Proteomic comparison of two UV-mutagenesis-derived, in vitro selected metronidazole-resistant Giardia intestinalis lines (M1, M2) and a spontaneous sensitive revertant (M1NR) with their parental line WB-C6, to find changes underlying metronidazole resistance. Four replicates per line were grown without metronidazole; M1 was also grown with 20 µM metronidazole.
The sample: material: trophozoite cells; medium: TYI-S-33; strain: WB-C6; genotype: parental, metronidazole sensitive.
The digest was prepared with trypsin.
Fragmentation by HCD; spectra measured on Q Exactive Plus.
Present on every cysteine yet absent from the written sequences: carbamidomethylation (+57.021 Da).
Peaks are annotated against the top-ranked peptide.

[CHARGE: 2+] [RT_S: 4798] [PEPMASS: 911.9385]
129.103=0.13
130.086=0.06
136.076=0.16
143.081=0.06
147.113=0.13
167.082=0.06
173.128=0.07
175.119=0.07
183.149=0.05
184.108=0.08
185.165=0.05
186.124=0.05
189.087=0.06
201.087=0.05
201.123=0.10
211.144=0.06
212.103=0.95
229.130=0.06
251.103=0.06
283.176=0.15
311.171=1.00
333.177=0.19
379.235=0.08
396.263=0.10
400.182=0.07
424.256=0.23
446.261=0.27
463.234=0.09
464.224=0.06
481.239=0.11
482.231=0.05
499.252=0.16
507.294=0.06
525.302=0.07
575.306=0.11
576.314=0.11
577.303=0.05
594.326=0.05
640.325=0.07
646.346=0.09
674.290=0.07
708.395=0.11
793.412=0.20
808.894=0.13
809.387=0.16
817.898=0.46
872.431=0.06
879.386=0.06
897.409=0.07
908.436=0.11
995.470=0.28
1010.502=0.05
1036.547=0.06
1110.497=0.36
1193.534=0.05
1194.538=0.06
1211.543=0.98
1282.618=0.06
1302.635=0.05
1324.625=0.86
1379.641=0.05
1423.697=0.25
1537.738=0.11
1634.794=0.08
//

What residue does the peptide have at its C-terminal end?
K (lysine).

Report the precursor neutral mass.
From (m/z − 1.00728) × 2 we get 1821.862 Da.

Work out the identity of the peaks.
147.113,y1+ +K
333.177,y3+ +GE
446.261,y4+ +L
575.306,y5+ +E
646.346,y6+ +A
793.412,y7+ +F
908.436,y8+ +D
995.470,y9+ +S
1110.497,y10+ +D
1211.543,y11+ +T
1324.625,y12+ +L
1423.697,y13+ +V
1537.738,y14+ +N
1634.794,y15+ +P
817.898,y15++
189.087,b2+ +ST
400.182,b4+ +PN
499.252,b5+ +V
129.103,y1-H2O+
130.086,y1-NH3+
1193.534,y11-H2O+
808.894,y15-H2O++
809.387,y15-NH3++
481.239,b5-H2O+
594.326,b6-H2O+
184.108,int. PN-CO
201.087,int. AE
212.103,int. PN
311.171,int. PNV
424.256,int. PNVL
525.302,int. PNVLT
1194.538,y11-H2O+ M+1

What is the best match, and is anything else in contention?
STPNVLTDSDFAELGEK (99%)

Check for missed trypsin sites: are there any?
It has none.

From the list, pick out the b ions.
b2, b4 and b5.

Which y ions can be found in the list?
y1, y3, y4, y5, y6, y7, y8, y9, y10, y11, y12, y13, y14 and y15.